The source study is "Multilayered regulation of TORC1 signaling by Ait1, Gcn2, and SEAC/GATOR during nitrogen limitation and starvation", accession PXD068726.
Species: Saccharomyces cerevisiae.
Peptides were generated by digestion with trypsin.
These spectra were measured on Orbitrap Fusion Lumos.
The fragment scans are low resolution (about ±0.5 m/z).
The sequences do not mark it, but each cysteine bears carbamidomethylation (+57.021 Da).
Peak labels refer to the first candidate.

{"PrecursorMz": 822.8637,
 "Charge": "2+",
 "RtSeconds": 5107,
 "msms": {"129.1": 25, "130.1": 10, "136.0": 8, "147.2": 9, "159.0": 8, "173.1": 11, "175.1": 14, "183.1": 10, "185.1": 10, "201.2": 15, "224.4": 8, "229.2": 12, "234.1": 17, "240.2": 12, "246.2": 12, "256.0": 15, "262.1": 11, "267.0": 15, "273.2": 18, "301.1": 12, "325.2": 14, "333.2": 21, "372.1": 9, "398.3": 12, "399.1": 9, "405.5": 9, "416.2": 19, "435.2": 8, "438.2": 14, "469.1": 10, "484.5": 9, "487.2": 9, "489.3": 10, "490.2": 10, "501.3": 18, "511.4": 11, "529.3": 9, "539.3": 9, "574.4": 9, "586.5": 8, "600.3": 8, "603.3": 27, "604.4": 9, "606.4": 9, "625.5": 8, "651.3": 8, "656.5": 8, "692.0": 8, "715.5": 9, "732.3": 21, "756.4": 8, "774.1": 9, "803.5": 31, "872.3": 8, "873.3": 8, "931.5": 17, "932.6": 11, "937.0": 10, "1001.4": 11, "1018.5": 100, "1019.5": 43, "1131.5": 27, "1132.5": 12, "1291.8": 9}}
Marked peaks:
- y(10), 1018.5
- y(10) M+1, 1019.5
- y(8), 803.5
- y(11), 1131.5
- y(6), 603.3
- y(3), 333.2
- y(7), 732.3
- b(4)-H3PO4, 416.2
- y(9), 931.5
- b(2), 267.0
- y(1), 175.1
- y(11) M+1, 1132.5
- y(9) M+1, 932.6
- y(2), 262.1
- y(5), 489.3
- p-H3PO4++, 774.1
- y(6) M+1, 604.4
- b(5)-H3PO4, 529.3
Likeliest peptide: S(+79.97)VSCISQAENGVASR (confidence 0.70); else SVS(+79.97)CISQAENGVASR (confidence 0.25)
Measured neutral mass: 1643.713 Da